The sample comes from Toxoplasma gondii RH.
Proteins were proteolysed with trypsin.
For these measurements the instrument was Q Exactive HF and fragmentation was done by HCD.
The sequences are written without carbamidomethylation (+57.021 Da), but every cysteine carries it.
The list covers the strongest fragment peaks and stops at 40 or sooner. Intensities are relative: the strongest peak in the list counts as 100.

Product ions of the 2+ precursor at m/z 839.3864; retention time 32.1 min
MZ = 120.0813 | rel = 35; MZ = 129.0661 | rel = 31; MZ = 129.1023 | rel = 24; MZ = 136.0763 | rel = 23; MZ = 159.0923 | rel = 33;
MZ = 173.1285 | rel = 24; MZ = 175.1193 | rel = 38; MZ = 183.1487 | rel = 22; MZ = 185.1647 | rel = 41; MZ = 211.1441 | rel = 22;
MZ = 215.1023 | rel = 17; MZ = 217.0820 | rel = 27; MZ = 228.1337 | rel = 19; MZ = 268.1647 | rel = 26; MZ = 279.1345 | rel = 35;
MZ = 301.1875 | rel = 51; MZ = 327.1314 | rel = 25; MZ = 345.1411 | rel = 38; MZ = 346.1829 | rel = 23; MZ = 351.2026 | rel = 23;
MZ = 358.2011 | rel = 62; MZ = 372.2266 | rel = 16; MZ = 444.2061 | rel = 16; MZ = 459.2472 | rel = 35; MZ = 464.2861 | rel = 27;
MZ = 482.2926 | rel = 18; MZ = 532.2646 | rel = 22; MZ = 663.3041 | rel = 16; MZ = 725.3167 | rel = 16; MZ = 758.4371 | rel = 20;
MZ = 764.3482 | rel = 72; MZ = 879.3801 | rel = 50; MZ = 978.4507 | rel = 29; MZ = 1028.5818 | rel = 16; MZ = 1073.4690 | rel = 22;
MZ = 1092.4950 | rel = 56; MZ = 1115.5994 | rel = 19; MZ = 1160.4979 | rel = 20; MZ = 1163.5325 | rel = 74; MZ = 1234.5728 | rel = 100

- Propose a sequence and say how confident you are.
  * GATDVAANVDTMWGNR | 99%

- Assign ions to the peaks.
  [(1234.5728, "y11"), (1163.5325, "y10"), (764.3482, "y6"), (1092.4950, "y9"), (879.3801, "y7"), (175.1193, "y1"), (345.1411, "b4"), (159.0923, "immonium W"), (129.0661, "b2"), (978.4507, "y8"), (217.0820, "internal TD"), (327.1314, "b4-H2O"), (346.1829, "y3"), (532.2646, "y4"), (215.1023, "internal DV"), (663.3041, "y5"), (444.2061, "b5")]

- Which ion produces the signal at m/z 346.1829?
  The ion at m/z 346.1829 is y3, corresponding to the last 3 residues (GNR), charge 1+.